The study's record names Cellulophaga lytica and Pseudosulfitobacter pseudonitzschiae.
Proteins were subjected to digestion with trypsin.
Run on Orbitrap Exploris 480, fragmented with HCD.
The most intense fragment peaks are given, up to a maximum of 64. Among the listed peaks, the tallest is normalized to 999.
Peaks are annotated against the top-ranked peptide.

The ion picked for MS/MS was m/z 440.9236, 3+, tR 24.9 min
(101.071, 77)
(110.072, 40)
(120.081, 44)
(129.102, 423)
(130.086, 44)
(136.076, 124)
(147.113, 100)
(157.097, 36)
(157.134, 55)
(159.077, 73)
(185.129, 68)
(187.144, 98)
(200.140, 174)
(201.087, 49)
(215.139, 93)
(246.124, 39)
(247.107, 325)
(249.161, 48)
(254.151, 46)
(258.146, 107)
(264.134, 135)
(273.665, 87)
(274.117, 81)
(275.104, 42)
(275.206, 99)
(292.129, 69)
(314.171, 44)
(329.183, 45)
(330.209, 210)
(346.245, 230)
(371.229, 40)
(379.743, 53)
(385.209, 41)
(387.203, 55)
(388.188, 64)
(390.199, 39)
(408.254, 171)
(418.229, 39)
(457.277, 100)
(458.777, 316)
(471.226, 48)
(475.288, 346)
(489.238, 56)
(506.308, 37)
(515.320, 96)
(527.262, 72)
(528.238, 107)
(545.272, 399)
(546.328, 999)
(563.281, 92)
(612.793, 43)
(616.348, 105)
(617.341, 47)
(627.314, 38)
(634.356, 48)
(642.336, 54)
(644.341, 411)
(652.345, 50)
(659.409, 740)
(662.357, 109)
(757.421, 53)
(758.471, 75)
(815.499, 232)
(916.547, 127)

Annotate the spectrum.
101.07,a1+
129.10,y1-H2O+
130.09,y1-NH3+
136.08,imm(Y)
147.11,y1+
157.10,int GV
157.13,int LA-CO
159.08,int TG
185.13,int LA
187.14,int LT-CO
200.14,int AK
201.09,int AE
215.14,int LT
258.15,int TGV
264.13,a2+
273.67,y5++
274.12,b2-H2O+
275.10,b2-NH3+
275.21,y2+
292.13,b2+
314.17,int LAE
329.18,int EAK
330.21,y6++
346.25,y3+
371.23,y7-NH3++
379.74,y7++
385.21,int LAEA
387.20,b3-H2O+
388.19,b3-NH3+
408.25,y8++
457.28,y4-H2O+
458.78,y9++
475.29,y4+
489.24,b4-NH3+
515.32,y10++
545.27,b5-H2O+
546.33,y5+
563.28,b5+
634.36,a6+
644.34,b6-H2O+
659.41,y6+
662.36,b6+
757.42,b7-H2O+
758.47,y7+
815.50,y8+
916.55,y9+

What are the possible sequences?
1) QYLTGVLAEAKK (99%)

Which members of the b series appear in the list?
b2, b5 and b6.

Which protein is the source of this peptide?
Protein translocase subunit SecA (secA, F0RFD6, Cellulophaga lytica), residues 344 to 355.